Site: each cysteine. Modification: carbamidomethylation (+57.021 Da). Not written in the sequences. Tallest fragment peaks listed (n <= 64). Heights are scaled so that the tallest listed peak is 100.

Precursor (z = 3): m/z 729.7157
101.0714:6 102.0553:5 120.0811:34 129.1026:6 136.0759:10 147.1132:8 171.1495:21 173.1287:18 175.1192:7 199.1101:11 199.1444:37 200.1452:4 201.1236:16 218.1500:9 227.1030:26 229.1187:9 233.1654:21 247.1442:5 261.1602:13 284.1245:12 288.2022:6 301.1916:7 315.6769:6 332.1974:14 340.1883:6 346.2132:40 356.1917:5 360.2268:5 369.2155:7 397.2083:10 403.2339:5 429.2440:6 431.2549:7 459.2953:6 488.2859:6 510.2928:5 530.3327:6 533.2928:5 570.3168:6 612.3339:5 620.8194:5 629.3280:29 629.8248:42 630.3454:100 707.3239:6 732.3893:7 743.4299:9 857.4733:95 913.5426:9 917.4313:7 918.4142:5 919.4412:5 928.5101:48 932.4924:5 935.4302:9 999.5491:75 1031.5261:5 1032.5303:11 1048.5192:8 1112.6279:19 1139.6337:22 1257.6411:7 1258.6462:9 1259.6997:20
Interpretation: EVIGMYNQLPEGLIPPTTSK
Reliability: 90%
Modifications: none; Theoretical neutral mass: 2186.1293 Da; Precursor mass error: -1.8 ppm; Explained intensity: 28%; Bonds covered: 8 of 19; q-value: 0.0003; Source protein: Beta-galactosidase (GLB1, A0A8V0Z0Z6); Taxon: Gallus gallus; Measured neutral mass: 2186.125 Da; Order not shown by the fragments: E1-V2, I3-Q8, P10-E11, G12-L13, P16-S19
Identified fragments: 630.3454 (y6) | 1139.6337 (y11) | 201.1236 (a2) | 284.1245 (int PEG) | 136.0759 (immonium Y) | 397.2083 (int LPEG) | 743.4299 (y7) | 229.1187 (b2) | 913.5426 (y9) | 935.4302 (b8) | 147.1132 (y1) | 1048.5192 (b9) | 315.6769 (y6++) | 570.3168 (y11++) | 101.0714 (immonium Q) | 129.1026 (y1-H2O) | 340.1883 (int LPE) | 533.2928 (y5) | 356.1917 (int NQL) | 612.3339 (y6-H2O) | 510.2928 (int PEGLI) | 102.0553 (a1)

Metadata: Sample details: organism: Gallus gallus; fraction: high-pH fraction 7. The digest was prepared with trypsin. Recorded with HCD fragmentation (instrument: Q Exactive).